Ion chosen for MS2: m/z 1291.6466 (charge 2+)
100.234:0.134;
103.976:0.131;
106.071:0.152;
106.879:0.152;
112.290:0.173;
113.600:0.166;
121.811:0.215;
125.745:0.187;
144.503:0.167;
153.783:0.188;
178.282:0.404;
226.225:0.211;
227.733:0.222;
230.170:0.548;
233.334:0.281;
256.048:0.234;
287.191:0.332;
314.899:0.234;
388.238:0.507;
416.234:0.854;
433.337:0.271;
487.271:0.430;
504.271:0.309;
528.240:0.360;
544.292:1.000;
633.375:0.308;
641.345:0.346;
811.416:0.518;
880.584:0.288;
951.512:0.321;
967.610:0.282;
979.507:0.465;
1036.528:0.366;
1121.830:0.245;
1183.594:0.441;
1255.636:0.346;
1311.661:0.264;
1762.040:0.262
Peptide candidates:
  [TMT6plex]-GEAGPP[Oxidation]GPAGFAGP[Oxidation]P[Oxidation]GADGQP[Oxidation]GAK[TMT6plex] (toss-up)
Observed mass: 2581.279 Da
Assignments:
  230.170 tag ion
  287.191 b1
  388.238 a2
  416.234 b2
  487.271 b3
  544.292 b4
  641.345 b5
  811.416 b7
  951.512 a9
  979.507 b9
  1036.528 b10
  1183.594 b11
  1311.661 b13

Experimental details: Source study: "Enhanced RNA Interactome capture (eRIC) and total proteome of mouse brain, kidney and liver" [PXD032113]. In terms of species, the sample is from Mus musculus. Recorded for this sample: strain: C57BL/6J; genotype: wild type. The proteins underwent trypsin digestion. Measurements were performed with Orbitrap Fusion Lumos as the instrument.